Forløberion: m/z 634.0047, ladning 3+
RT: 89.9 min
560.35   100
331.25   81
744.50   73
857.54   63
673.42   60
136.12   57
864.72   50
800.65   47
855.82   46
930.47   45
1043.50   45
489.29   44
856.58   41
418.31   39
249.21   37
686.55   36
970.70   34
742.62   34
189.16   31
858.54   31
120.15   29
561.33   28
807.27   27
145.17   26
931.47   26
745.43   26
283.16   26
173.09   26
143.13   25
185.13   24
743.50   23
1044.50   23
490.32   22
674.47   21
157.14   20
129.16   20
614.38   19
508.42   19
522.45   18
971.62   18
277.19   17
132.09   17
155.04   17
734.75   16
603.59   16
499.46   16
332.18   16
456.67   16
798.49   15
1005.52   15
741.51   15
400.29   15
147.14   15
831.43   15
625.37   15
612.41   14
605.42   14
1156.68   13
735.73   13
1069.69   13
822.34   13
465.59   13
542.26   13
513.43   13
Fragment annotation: 147.14 is y1; 331.25 is y3; 418.31 is y4; 489.29 is y5; 560.35 is y6; 673.42 is y7; 744.50 is y8; 857.54 is y9; 970.70 is y10; 1069.69 is y11; 800.65 is y15++; 864.72 is y16++; 173.09 is b2; 831.43 is b7; 930.47 is b8; 1043.50 is b9; 522.45 is b9++; 1156.68 is b10; 614.38 is b11++; 129.16 is y1-H2O; 400.29 is y4-H2O; 155.04 is b2-H2O; 283.16 is b3-H2O; 513.43 is b9-H2O++; 605.42 is b11-H2O++; 145.17 is a2; 120.15 is immonium F; 674.47 is y7 isotope; 745.43 is y8 isotope; 858.54 is y9 isotope; 931.47 is b8 isotope; 971.62 is y10 isotope; 1044.50 is b9 isotope
Putative peptide: ATQMFDHVILAIAASPSK, almost certain
Chemical formula: C85H138N22O25S | Monoisotopic mass: 1898.9924 Da | Precursor mass error: -0.1 ppm | Share of listed intensity explained: 61% | Cleavages seen: 12 of 17 | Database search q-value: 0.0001

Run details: Proteins were cut into peptides with trypsin. These are HCD spectra acquired on Orbitrap Fusion. The fragment scans are low resolution (about ±0.5 m/z).